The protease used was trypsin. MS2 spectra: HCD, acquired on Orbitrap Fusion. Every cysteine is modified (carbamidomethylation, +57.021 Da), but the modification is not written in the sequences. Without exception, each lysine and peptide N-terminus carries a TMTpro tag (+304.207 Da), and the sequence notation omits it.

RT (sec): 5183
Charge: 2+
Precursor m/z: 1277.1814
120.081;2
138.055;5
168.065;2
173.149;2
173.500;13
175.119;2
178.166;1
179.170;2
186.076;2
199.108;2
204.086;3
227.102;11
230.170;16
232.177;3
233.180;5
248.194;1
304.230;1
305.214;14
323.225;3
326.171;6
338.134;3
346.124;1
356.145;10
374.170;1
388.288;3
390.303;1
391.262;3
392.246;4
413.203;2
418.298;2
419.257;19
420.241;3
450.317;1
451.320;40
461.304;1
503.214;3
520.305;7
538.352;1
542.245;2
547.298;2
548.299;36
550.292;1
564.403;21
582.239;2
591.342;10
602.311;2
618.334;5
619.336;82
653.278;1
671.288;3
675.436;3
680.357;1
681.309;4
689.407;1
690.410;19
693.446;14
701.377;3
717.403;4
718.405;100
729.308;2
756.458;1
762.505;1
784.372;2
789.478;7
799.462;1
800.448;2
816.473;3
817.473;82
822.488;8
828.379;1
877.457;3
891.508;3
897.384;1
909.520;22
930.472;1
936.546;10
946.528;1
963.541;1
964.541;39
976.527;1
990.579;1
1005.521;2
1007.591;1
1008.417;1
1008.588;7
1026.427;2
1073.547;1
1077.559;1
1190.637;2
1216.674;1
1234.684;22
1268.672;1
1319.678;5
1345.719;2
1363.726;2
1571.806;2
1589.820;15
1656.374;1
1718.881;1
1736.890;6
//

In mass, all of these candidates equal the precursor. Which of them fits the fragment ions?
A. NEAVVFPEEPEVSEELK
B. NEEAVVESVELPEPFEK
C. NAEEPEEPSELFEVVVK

Which one? A, NEAVVFPEEPEVSEELK. Matched b and y ions by option: 18 for A, 4 for B and 3 for C.

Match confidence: high
What each peak is: y1 451.320, y2 564.403, y3 693.446, y4 822.488, y5 909.520, y6 1008.588, y8 1234.684, y9 1363.726, y11 1589.820, y12 1736.890, b1 419.257, b2 548.299, b3 619.336, b4 718.405, b5 817.473, b6 964.541, b8 1190.637, b9 1319.678, y3-H2O 675.436, y5-H2O 891.508, y6-H2O 990.579, y8-H2O 1216.674, y9-H2O 1345.719, y11-H2O 1571.806, y12-H2O 1718.881, b3-NH3 602.311, b4-NH3 701.377, b5-H2O 799.462, b5-NH3 800.448, b6-H2O 946.528, a1 391.262, a2 520.305, a3 591.342, a4 690.410, a5 789.478, a6 936.546, parent-NH3²⁺ 1268.672, internal PE-CO 199.108, internal PE 227.102, internal PEV 326.171, internal PEE-H2O 338.134, internal SEE 346.124, internal PEE 356.145, internal FPE 374.170, internal PEVS 413.203, internal FPEE 503.214, internal PEVSE 542.245, internal PEEPE 582.239, internal PEVSEE 671.288, internal PEEPEV 681.309, imm. F 120.081, cleaved tag 305.214